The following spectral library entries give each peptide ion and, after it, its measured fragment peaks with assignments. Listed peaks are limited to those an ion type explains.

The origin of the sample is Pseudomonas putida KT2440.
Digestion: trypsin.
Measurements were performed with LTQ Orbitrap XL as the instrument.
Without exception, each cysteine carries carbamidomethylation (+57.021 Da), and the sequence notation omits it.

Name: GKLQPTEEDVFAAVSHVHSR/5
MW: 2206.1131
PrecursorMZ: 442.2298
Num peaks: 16
186.123 115 b2
225.098 57 int(SH)
262.149 55 y2
318.173 245 y5++
361.688 732 y6++
399.208 530 y3
411.220 490 y7++
427.265 141 b4
446.740 991 y8++
482.260 999 y9++
498.277 493 y4
555.792 159 y10++
572.223 217 int(PTEED)
635.338 202 y5
722.364 611 y6
998.477 164 b9
Assignment confidence: 0.99